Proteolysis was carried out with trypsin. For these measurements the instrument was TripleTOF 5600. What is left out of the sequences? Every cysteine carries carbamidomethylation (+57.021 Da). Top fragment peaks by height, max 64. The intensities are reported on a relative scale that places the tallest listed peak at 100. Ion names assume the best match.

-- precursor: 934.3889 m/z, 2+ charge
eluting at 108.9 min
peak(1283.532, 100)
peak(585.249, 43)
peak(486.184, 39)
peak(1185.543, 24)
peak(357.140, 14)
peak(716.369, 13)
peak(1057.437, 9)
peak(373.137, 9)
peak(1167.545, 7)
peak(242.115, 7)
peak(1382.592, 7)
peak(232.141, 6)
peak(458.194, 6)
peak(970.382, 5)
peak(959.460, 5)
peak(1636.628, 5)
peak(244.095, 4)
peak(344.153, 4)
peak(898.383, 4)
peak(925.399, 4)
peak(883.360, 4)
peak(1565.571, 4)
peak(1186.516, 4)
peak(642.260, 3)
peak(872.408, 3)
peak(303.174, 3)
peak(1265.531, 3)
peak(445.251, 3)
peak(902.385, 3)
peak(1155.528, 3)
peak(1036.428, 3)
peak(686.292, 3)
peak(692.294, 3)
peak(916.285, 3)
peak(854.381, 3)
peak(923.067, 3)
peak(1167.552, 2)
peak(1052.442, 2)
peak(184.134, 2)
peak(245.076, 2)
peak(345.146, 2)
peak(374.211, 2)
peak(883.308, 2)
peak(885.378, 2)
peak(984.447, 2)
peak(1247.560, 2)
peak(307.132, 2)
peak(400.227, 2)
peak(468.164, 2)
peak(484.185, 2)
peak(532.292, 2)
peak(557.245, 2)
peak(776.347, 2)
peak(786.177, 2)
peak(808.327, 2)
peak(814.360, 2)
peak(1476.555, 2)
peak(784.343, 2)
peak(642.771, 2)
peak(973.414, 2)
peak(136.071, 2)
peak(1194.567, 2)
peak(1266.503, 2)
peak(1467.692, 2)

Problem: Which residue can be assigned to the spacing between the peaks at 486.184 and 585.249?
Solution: Observed difference: 99.065. Matching residue: valine (V). Residue mass: 99.068.

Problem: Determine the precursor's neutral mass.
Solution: 1866.763 Da, found by subtracting 1.00728 from the m/z and multiplying the difference by 2.

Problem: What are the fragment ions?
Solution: 232.141 = y2, 303.174 = y3, 374.211 = y4, 445.251 = y5, 532.292 = y6, 716.369 = y8, 883.360 = y9, 970.382 = y10, 1057.437 = y11, 1283.532 = y13, 642.260 = y13^2, 1382.592 = y14, 242.115 = b2, 357.140 = b3, 486.184 = b4, 585.249 = b5, 898.383 = b8, 1565.571 = b15, 1636.628 = b16, 872.408 = y10-98, 959.460 = y11-98, 1185.543 = y13-98, 1265.531 = y13-18, 1266.503 = y13-17, 468.164 = b4-18, 1476.555 = b14-18, 925.399 = p-18^2, 244.095 = QD internal, 245.076 = DE internal, 373.137 = QDE internal

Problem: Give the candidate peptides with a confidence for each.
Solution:
  [+42.0106]-AQDEVPESSS[+79.9663]PSSAAAGR - 98%

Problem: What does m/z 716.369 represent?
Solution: That's y8 at m/z 716.369, in other words the last 8 residues (PSSAAAGR), charge 1+.

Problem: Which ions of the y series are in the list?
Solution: y2, y3, y4, y5, y6, y8, y9, y10, y11, y13 and y14.